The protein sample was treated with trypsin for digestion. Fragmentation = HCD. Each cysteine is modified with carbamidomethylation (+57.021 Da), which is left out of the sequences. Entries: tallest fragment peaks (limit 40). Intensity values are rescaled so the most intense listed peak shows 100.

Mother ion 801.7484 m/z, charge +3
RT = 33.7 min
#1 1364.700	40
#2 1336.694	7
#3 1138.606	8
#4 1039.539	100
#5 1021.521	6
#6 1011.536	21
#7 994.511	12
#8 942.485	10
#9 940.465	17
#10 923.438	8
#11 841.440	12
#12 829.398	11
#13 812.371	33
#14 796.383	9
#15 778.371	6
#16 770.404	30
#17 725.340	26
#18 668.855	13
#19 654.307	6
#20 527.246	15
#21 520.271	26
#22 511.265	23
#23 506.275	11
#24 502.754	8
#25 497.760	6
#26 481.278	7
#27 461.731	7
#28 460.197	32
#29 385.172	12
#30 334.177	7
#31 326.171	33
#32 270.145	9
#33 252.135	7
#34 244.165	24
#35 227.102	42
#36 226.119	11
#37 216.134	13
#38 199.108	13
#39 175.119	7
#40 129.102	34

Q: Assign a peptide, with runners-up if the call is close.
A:
  (carb)-RMEPPASKVPEVPTAPATDAAPK, probability 99%

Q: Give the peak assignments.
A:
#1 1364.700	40 b12+
#2 1336.694	7 a12+
#3 1138.606	8 y12+
#4 1039.539	100 b9+
#5 1021.521	6 b9-H2O+
#6 1011.536	21 a9+
#7 994.511	12 ?
#8 942.485	10 y10+
#9 940.465	17 b8+
#10 923.438	8 b8-NH3+
#11 841.440	12 y9+
#12 829.398	11 ?
#13 812.371	33 b7+
#14 796.383	9 ?
#15 778.371	6 ?
#16 770.404	30 y8+
#17 725.340	26 b6+
#18 668.855	13 ?
#19 654.307	6 b5+
#20 527.246	15 internal-PATDAA
#21 520.271	26 b9++
#22 511.265	23 b9-H2O++
#23 506.275	11 ?
#24 502.754	8 ?
#25 497.760	6 ?
#26 481.278	7 internal-PPASK
#27 461.731	7 b8-H2O++
#28 460.197	32 b3+
#29 385.172	12 internal-PATD
#30 334.177	7 ?
#31 326.171	33 internal-VPE
#32 270.145	9 internal-PTA
#33 252.135	7 internal-PTA-H2O
#34 244.165	24 y2+
#35 227.102	42 internal-EP
#36 226.119	11 ?
#37 216.134	13 internal-SK
#38 199.108	13 internal-PT
#39 175.119	7 ?
#40 129.102	34 y1-H2O+